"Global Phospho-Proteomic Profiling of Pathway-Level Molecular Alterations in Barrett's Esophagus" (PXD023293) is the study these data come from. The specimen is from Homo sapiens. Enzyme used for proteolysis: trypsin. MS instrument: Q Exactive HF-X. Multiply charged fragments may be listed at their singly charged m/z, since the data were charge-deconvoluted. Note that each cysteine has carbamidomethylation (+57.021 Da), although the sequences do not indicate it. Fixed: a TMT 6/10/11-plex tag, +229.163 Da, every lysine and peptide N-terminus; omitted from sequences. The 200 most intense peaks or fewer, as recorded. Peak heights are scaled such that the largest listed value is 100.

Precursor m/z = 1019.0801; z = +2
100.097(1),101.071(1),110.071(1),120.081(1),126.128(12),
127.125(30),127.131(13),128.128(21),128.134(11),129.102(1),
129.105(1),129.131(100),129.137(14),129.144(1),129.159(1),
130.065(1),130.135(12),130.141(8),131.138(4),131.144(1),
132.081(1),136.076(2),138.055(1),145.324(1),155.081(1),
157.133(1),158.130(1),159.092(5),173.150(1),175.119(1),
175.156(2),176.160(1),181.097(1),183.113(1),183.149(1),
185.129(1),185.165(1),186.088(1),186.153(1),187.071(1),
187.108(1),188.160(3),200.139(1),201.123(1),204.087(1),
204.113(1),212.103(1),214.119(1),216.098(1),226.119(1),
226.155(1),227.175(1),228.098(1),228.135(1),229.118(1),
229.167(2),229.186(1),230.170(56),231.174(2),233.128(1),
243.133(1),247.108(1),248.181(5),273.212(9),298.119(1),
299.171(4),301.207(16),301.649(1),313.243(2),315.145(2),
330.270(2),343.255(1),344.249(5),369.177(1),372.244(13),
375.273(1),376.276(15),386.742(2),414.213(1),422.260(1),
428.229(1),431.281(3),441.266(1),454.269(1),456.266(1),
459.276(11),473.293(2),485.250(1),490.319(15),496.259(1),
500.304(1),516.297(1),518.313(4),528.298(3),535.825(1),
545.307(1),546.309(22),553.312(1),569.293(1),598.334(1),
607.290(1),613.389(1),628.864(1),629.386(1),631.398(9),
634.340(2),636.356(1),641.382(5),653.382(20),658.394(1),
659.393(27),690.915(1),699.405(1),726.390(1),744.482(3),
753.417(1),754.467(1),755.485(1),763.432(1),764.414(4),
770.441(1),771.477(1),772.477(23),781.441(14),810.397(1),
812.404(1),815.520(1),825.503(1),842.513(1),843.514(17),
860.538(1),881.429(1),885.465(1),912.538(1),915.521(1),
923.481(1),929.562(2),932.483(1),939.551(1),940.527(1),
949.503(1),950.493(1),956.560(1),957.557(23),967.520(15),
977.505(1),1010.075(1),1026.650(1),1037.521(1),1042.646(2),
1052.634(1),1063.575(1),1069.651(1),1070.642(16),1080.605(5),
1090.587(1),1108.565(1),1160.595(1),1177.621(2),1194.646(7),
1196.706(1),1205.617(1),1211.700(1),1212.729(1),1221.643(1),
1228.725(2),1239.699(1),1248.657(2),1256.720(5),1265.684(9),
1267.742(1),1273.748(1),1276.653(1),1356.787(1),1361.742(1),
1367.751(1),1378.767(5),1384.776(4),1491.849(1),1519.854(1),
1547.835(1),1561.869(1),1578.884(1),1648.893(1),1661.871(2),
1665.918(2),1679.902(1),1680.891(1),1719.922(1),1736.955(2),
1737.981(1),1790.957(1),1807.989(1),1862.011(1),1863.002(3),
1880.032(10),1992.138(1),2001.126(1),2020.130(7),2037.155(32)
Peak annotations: y1 (376.276) | y2 (490.319) | y3 (653.382) | y4 (781.441) | y5 (967.520) | y6 (1080.605) | y7 (1194.646) | y8 (1265.684) | y9 (1378.767) | y10 (1491.849) | y11 (1578.884) | y12 (1665.918) | y13 (1736.955) | b1 (301.207) | b2 (372.244) | b3 (459.276) | b4 (546.309) | b5 (659.393) | b6 (772.477) | b7 (843.514) | b8 (957.557) | b9 (1070.642) | b10 (1256.720) | b11 (1384.776) | b12 (1547.835) | b13 (1661.871) | y2-NH3 (473.293) | y3-NH3 (636.356) | y4-H2O (763.432) | y4-NH3 (764.414) | y5-NH3 (950.493) | y6-NH3 (1063.575) | y7-NH3 (1177.621) | y8-NH3 (1248.657) | y9-NH3 (1361.742) | y11-NH3 (1561.869) | y12-NH3 (1648.893) | y13-NH3 (1719.922) | b3-H2O (441.266) | b4-H2O (528.298) | b5-H2O (641.382) | b6-H2O (754.467) | b7-H2O (825.503) | b8-H2O (939.551) | b8-NH3 (940.527) | b9-H2O (1052.634) | b10-NH3 (1239.699) | b11-NH3 (1367.751) | a1 (273.212) | a2 (344.249) | a3 (431.281) | a4 (518.313) | a5 (631.398) | a6 (744.482) | a7 (815.520) | a8 (929.562) | a9 (1042.646) | a10 (1228.725) | a11 (1356.787) | a12 (1519.854) | prec-H2O++ (1010.075) | prec (2037.155) | internal-LA-CO (157.133) | internal-SL-H2O (183.113) | internal-LA (185.129) | internal-AN (186.088) | internal-NL-CO (200.139) | internal-SL (201.123) | internal-LL (227.175) | internal-NL (228.135) | internal-LAN (299.171) | internal-WQ (315.145) | internal-NLW (414.213) | internal-LWQ (428.229) | internal-ANLW (485.250) | immonium Q (101.071) | immonium Y (136.076) | immonium W (159.092) | tag ion (230.170) | reporter ion (126.128) | reporter ion (127.125) | reporter ion (127.131) | reporter ion (128.128) | reporter ion (128.134) | reporter ion (129.131) | reporter ion (129.137) | reporter ion (129.144) | reporter ion (130.135) | reporter ion (130.141) | reporter ion (131.138) | reporter ion (131.144) | tag ion M+1 (231.174)
Suggested sequence: AASSLLANLWQYNK [very strong]
Mods: only the fixed ones
Formula: C88[13C]8H151N21[15N]2O25
Mass error: -0.2 ppm
Bonds covered: 13 of 13
Protein match: Plakophilin-3 (PKP3, Q9Y446)
Protein's organism: Homo sapiens
Observed mass: 2036.146 Da
Order not shown by the fragments: none